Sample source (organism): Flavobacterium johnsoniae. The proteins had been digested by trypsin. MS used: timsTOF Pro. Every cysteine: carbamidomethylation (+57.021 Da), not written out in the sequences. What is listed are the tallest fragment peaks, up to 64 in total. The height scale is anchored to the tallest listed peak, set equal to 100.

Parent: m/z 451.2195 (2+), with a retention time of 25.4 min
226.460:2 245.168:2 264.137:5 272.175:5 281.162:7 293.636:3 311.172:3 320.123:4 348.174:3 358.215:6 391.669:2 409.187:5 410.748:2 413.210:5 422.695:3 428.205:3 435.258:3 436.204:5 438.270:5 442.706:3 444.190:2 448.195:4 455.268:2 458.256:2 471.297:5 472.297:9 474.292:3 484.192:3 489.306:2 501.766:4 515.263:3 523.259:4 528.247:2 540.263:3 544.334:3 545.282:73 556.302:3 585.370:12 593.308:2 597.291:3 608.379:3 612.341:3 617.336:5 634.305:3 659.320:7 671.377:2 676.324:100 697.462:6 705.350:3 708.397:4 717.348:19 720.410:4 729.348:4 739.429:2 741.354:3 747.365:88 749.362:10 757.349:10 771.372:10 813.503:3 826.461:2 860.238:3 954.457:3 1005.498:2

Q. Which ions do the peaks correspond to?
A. 272.175 is y_2 | 545.282 is y_4 | 676.324 is y_5 | 747.365 is y_6 | 528.247 is y_4-NH3 | 264.137 is y_4-H2O^2+ | 729.348 is y_6-H2O | 442.706 is p-NH3^2+

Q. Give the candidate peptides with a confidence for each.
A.
  GPAMWSPR: very likely, 95%

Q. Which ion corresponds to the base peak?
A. The signal at m/z 676.324 corresponds to y_5, namely the last 5 residues (MWSPR), charge 1+.